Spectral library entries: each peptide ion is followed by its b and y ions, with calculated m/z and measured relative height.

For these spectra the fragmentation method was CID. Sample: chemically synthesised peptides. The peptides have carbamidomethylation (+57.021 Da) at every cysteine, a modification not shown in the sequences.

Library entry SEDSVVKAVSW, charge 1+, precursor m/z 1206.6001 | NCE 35
- (419.141,2) "b4"
- (518.209,7) "b5"
- (590.330,15) "y5"
- (617.278,13) "b6"
- (689.398,9) "y6"
- (745.373,8) "b7"
- (788.466,3) "y7"
- (816.410,51) "b8"
- (875.499,10) "y8"
- (915.478,100) "b9"
- (990.525,4) "y9"
- (1002.510,28) "b10"

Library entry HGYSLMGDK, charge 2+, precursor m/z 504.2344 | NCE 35
- (147.113,4) "y1"
- (195.088,24) "b2"
- (262.140,5) "y2"
- (319.161,17) "y3"
- (345.157,1) "b6^2"
- (358.151,11) "b3"
- (373.668,1) "b7^2"
- (407.194,2) "y7^2"
- (435.705,5) "y8^2"
- (445.183,5) "b4"
- (450.202,19) "y4"
- (558.267,12) "b5"
- (563.286,10) "y5"
- (650.318,27) "y6"
- (689.308,22) "b6"
- (746.329,15) "b7"
- (813.381,50) "y7"
- (861.356,46) "b8"
- (870.403,100) "y8"

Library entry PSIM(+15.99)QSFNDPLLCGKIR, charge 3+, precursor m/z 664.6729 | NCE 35
- (288.203,3) "y2"
- (298.176,2) "b3"
- (317.179,1) "y5^2"
- (373.721,4) "y6^2"
- (430.263,2) "y7^2"
- (445.212,5) "b4"
- (473.319,9) "y4"
- (478.789,100) "y8^2"
- (536.303,3) "y9^2"
- (573.270,6) "b5"
- (593.324,6) "y10^2"
- (633.350,25) "y5"
- (710.374,17) "y12^2"
- (746.434,22) "y6"
- (774.404,15) "y13^2"
- (807.371,4) "b7"
- (847.921,23) "y14^2"
- (852.908,1) "b15^2"
- (859.518,7) "y7"
- (904.463,16) "y15^2"
- (909.450,4) "b16^2"
- (921.413,4) "b8"
- (947.979,13) "y16^2"
- (956.571,15) "y8"
- (1036.440,35) "b9"
- (1071.598,2) "y9"
- (1246.577,3) "b11"

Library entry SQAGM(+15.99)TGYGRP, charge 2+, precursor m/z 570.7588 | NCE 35
- (216.098,21) "b2"
- (272.172,6) "y2"
- (275.143,1) "y5^2"
- (287.135,9) "b3"
- (329.193,30) "y3"
- (344.156,4) "b4"
- (463.213,9) "y9^2"
- (491.192,15) "b5"
- (492.257,20) "y4"
- (513.227,100) "b10^2"
- (527.243,17) "y10^2"
- (549.278,50) "y5"
- (592.240,5) "b6"
- (649.261,2) "b7"
- (650.326,10) "y6"
- (797.361,5) "y7"
- (812.324,8) "b8"
- (854.383,28) "y8"
- (925.420,63) "y9"
- (1025.447,9) "b10"

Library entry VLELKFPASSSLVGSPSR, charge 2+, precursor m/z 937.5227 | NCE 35
- (342.202,7) "b3"
- (359.204,2) "y3"
- (446.236,1) "y4"
- (455.286,8) "b4"
- (488.757,1) "y10^2"
- (503.257,8) "y5"
- (583.381,4) "b5"
- (602.326,4) "y6"
- (646.336,3) "y13^2"
- (710.383,8) "y14^2"
- (715.410,1) "y7"
- (730.450,37) "b6"
- (766.925,14) "y15^2"
- (802.442,3) "y8"
- (806.951,1) "b16^2"
- (827.503,2) "b7"
- (831.446,5) "y16^2"
- (887.989,1) "y17^2"
- (889.474,4) "y9"
- (898.540,2) "b8"
- (976.506,4) "y10"
- (985.572,2) "b9"
- (1047.543,4) "y11"
- (1144.596,100) "y12"
- (1159.636,1) "b11"
- (1272.720,1) "b12"
- (1291.664,58) "y13"
- (1371.788,5) "b13"
- (1419.759,7) "y14"
- (1428.810,2) "b14"
- (1515.842,2) "b15"
- (1532.843,1) "y15"

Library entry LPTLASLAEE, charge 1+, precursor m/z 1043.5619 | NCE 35
- (312.192,3) "b3"
- (425.276,5) "b4"
- (496.313,27) "b5"
- (548.256,3) "y5"
- (583.345,20) "b6"
- (619.293,8) "y6"
- (696.429,46) "b7"
- (732.377,11) "y7"
- (767.466,51) "b8"
- (833.425,8) "y8"
- (896.509,100) "b9"
- (930.478,9) "y9"

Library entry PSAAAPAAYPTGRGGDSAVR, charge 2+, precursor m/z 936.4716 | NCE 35
- (327.166,3) "b4"
- (398.203,4) "b5"
- (432.257,66) "y4"
- (495.256,1) "b6"
- (536.778,1) "y11^2"
- (566.293,2) "b7"
- (604.305,1) "y6"
- (618.310,1) "y12^2"
- (637.330,2) "b8"
- (653.829,2) "y13^2"
- (661.326,8) "y7"
- (663.333,2) "b15^2"
- (737.873,19) "y15^2"
- (764.363,2) "b17^2"
- (773.392,8) "y16^2"
- (800.394,4) "b9"
- (808.911,6) "y17^2"
- (844.429,7) "y18^2"
- (874.449,2) "y9"
- (887.945,5) "y19^2"
- (1055.516,23) "b12"
- (1072.549,5) "y11"
- (1211.617,6) "b13"
- (1235.613,2) "y12"
- (1306.650,1) "y13"
- (1325.660,2) "b15"
- (1440.687,100) "b16"
- (1474.740,4) "y15"
- (1598.756,1) "b18"
- (1697.824,12) "b19"

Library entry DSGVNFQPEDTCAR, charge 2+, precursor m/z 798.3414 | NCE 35
- (359.156,3) "b4"
- (406.187,2) "y3"
- (473.199,3) "b5"
- (507.234,4) "y4"
- (619.267,3) "y10^2"
- (620.267,11) "b6"
- (622.261,4) "y5"
- (668.801,2) "y11^2"
- (697.312,3) "y12^2"
- (748.326,36) "b7"
- (848.357,100) "y7"
- (974.421,1) "b9"
- (976.415,23) "y8"
- (1089.448,3) "b10"
- (1123.484,12) "y9"
- (1237.527,16) "y10"
- (1421.564,1) "b13"

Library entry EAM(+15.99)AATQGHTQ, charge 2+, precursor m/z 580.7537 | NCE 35
- (201.087,1) "b2"
- (248.124,8) "y2"
- (348.122,9) "b3"
- (385.183,7) "y3"
- (419.159,14) "b4"
- (442.204,43) "y4"
- (480.714,31) "y9^2"
- (490.197,12) "b5"
- (507.719,9) "b10^2"
- (516.232,11) "y10^2"
- (570.263,33) "y5"
- (671.311,100) "y6"
- (719.303,12) "b7"
- (742.348,39) "y7"
- (776.324,3) "b8"
- (813.385,20) "y8"
- (913.383,4) "b9"
- (960.420,2) "y9"
- (1014.431,7) "b10"

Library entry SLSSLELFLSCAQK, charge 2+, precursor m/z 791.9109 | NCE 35
- (275.171,3) "y2"
- (288.155,1) "b3"
- (346.208,7) "y3"
- (488.271,5) "b5"
- (506.239,75) "y4"
- (593.271,100) "y5"
- (617.314,8) "b6"
- (648.337,1) "y11^2"
- (691.853,5) "y12^2"
- (706.355,42) "y6"
- (730.398,14) "b7"
- (748.395,1) "y13^2"
- (853.424,54) "y7"
- (877.467,16) "b8"
- (966.508,30) "y8"
- (990.551,34) "b9"
- (1077.583,36) "b10"
- (1095.550,32) "y9"
- (1208.634,4) "y10"
- (1237.613,6) "b11"
- (1295.666,3) "y11"
- (1308.650,5) "b12"
- (1382.698,4) "y12"
- (1436.709,21) "b13"

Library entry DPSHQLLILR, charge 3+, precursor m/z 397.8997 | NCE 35
- (175.119,28) "y1"
- (201.147,13) "y3^2"
- (213.087,16) "b2"
- (257.689,15) "y4^2"
- (283.122,8) "b5^2"
- (288.203,62) "y2"
- (300.119,2) "b3"
- (314.231,3) "y5^2"
- (339.664,100) "b6^2"
- (378.261,14) "y6^2"
- (401.287,16) "y3"
- (437.178,5) "b4"
- (446.790,10) "y7^2"
- (452.748,22) "b8^2"
- (490.306,96) "y8^2"
- (509.290,2) "b9^2"
- (514.371,83) "y4"
- (538.832,10) "y9^2"
- (565.237,11) "b5"
- (627.455,7) "y5"
- (678.321,48) "b6"
- (755.514,3) "y6"
- (791.405,16) "b7"

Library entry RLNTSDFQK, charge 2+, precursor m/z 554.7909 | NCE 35
- (243.145,1) "b4^2"
- (270.192,8) "b2"
- (275.171,4) "y2"
- (384.235,3) "b3"
- (417.709,5) "b7^2"
- (420.198,2) "y7^2"
- (422.240,50) "y3"
- (481.738,8) "b8^2"
- (485.283,3) "b4"
- (537.267,13) "y4"
- (572.315,5) "b5"
- (624.299,2) "y5"
- (687.342,100) "b6"
- (725.346,2) "y6"
- (834.410,35) "b7"
- (839.389,11) "y7"
- (952.473,4) "y8"
- (962.469,54) "b8"

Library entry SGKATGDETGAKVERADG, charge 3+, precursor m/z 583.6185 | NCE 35
- (273.156,5) "b3"
- (274.127,1) "y5^2"
- (344.193,13) "b4"
- (387.709,5) "y7^2"
- (418.204,5) "y4"
- (423.227,3) "y8^2"
- (424.193,1) "b9^2"
- (445.241,5) "b5"
- (451.738,7) "y9^2"
- (452.704,2) "b10^2"
- (502.262,54) "b6"
- (547.247,11) "y5"
- (566.783,19) "y11^2"
- (601.804,4) "b13^2"
- (617.289,7) "b7"
- (624.297,4) "y12^2"
- (646.315,24) "y6"
- (652.807,40) "y13^2"
- (666.326,7) "b14^2"
- (703.331,100) "y14^2"
- (738.850,86) "y15^2"
- (744.376,1) "b15^2"
- (746.332,10) "b8"
- (774.410,8) "y7"
- (802.897,7) "y16^2"
- (831.408,2) "y17^2"
- (845.448,3) "y8"
- (847.379,1) "b9"
- (902.469,5) "y9"
- (904.401,2) "b10"
- (975.438,5) "b11"
- (1003.517,2) "y10"

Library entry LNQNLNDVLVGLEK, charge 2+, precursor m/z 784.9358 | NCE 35
- (276.155,13) "y2"
- (356.193,9) "b3"
- (389.239,7) "y3"
- (446.261,100) "y4"
- (470.236,11) "b4"
- (545.329,46) "y5"
- (583.320,26) "b5"
- (658.413,56) "y6"
- (671.372,47) "y12^2"
- (697.363,7) "b6"
- (728.394,12) "y13^2"
- (757.482,23) "y7"
- (812.390,8) "b7"
- (872.509,26) "y8"
- (911.458,11) "b8"
- (986.552,81) "y9"
- (1024.542,12) "b9"
- (1099.636,33) "y10"
- (1123.611,38) "b10"
- (1180.632,4) "b11"
- (1213.679,44) "y11"
- (1293.716,12) "b12"
- (1341.737,8) "y12"
- (1422.759,6) "b13"